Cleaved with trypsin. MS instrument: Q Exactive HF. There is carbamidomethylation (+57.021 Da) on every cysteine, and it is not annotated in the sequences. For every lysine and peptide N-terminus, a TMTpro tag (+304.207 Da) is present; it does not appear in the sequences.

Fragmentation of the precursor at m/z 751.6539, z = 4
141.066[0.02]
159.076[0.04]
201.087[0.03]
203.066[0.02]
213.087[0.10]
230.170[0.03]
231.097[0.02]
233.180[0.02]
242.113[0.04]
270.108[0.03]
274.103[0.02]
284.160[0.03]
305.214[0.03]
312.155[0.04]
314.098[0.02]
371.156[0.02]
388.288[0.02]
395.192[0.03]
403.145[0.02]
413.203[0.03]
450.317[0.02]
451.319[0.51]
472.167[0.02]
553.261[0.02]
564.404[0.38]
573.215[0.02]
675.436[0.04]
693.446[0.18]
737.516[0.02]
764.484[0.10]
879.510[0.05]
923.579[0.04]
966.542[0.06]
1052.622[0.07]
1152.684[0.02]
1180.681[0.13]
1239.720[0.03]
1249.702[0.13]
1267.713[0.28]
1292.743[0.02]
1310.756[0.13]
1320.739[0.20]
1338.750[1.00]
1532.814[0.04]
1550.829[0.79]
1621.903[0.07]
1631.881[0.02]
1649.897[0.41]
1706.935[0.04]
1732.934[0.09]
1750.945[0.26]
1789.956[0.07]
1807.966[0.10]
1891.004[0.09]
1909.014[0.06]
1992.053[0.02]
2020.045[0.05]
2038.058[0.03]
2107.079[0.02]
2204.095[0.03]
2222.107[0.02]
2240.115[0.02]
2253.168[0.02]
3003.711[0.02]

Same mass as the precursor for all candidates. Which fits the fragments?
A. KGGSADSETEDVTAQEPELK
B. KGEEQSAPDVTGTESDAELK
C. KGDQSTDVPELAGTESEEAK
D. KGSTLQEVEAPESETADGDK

B - KGEEQSAPDVTGTESDAELK. Matched b and y ions stand at 4 for A, 19 for B, 2 for C and 2 for D.

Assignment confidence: very strong
Peak assignments:
m/z 141.066: internal SA-H2O
m/z 159.076: internal SA
m/z 201.087: internal AE
m/z 203.066: internal SD
m/z 213.087: internal PD
m/z 231.097: internal TE
m/z 274.103: internal SDA
m/z 305.214: intact tag
m/z 312.155: internal PDV
m/z 371.156: internal SAPD
m/z 403.145: internal ESDA
m/z 413.203: internal PDVT
m/z 451.319: y1
m/z 564.404: y2
m/z 675.436: y3-H2O
m/z 693.446: y3
m/z 737.516: b1
m/z 764.484: y4
m/z 879.510: y5
m/z 923.579: b3
m/z 966.542: y6
m/z 1052.622: b4
m/z 1152.684: a5
m/z 1180.681: b5
m/z 1239.720: a6
m/z 1249.702: b6-H2O
m/z 1267.713: b6
m/z 1310.756: a7
m/z 1320.739: b7-H2O
m/z 1338.750: b7
m/z 1532.814: b9-H2O
m/z 1550.829: b9
m/z 1621.903: a10
m/z 1631.881: b10-H2O
m/z 1649.897: b10
m/z 1732.934: b11-H2O
m/z 1750.945: b11
m/z 1789.956: b12-H2O
m/z 1807.966: b12
m/z 1891.004: b13-H2O
m/z 1909.014: b13
m/z 2020.045: b14-H2O
m/z 2038.058: b14
m/z 2107.079: b15-H2O
m/z 2222.107: b16-H2O
m/z 2240.115: b16